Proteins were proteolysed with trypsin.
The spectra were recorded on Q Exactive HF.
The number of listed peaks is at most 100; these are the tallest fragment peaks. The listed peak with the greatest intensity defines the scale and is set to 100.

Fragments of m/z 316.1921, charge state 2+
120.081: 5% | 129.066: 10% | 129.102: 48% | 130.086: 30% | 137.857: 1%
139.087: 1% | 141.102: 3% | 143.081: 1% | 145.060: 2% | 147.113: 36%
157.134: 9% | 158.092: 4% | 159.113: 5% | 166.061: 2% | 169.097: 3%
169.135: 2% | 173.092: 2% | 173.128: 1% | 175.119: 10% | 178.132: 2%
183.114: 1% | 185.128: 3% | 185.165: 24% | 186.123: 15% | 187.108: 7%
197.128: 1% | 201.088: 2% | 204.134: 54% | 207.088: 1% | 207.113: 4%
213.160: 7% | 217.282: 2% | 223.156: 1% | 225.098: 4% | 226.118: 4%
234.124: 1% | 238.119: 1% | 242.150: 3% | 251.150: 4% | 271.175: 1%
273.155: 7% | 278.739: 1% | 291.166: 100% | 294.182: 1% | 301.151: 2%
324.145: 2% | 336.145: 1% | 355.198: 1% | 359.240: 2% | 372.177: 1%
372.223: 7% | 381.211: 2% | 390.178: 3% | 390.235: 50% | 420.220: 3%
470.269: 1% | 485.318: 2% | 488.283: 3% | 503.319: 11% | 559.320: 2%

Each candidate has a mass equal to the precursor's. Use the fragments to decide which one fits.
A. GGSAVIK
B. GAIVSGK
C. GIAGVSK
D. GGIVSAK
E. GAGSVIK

B
The b and y ions that match come to 1 for A, 7 for B, 3 for C, 1 for D and 3 for E.

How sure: 99%
Peaks accounted for:
ion	m/z
b2	129.066
y1-H2O	129.102
y1-NH3	130.086
int. SG	145.060
y1	147.113
int. AI-CO	157.134
int. AI	185.128
int. IV-CO	185.165
y2-H2O	186.123
y2-NH3	187.108
y2	204.134
int. IV	213.160
b3	242.150
y3-H2O	273.155
y3	291.166
y4-H2O	372.223
y4	390.235
y5	503.319